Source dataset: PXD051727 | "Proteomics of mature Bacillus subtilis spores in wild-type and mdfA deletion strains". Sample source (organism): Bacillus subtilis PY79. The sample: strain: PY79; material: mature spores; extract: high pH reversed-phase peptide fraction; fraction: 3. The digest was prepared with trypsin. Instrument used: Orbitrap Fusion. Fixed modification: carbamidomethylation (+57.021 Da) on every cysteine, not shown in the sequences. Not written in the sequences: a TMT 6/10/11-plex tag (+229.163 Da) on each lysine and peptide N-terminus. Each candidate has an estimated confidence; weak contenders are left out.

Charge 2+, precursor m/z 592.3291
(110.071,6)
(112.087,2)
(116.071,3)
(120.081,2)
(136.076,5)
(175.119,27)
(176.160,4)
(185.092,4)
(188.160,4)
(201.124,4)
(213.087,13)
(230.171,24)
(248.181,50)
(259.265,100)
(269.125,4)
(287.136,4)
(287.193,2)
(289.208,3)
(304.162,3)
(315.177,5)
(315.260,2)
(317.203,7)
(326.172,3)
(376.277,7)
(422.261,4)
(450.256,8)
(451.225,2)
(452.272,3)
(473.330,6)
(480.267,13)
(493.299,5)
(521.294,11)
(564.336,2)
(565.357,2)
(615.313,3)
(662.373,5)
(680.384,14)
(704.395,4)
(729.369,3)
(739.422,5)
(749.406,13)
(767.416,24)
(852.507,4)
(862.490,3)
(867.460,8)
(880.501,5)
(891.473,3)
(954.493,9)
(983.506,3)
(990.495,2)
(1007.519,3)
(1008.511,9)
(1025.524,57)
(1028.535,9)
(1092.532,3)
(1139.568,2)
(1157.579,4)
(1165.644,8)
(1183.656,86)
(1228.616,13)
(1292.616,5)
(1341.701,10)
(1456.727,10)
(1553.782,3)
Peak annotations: 175.119 -> y1 | 304.162 -> y2 | 704.395 -> y6 | 867.460 -> y7 | 317.203 -> b1 | 480.267 -> b2 | 680.384 -> b4 | 767.416 -> b5 | 880.501 -> b6 | 287.136 -> y2-NH3 | 662.373 -> b4-H2O | 749.406 -> b5-H2O | 862.490 -> b6-H2O | 289.208 -> a1 | 452.272 -> a2 | 565.357 -> a3 | 739.422 -> a5 | 852.507 -> a6 | 1183.656 -> p | 112.087 -> immonium R-NH3 | 136.076 -> immonium Y | 230.171 -> tag ion
Rank 1: SYLSSIER
Reliability: 0.99
Modified residues: only the fixed ones; Elemental formula: C49[13C]4H87N12[15N]O17; Share of listed intensity explained: 39%; Taxon: Bacillus subtilis; Precursor neutral mass: 1182.644 Da; Stretches of unproven order: L3-S4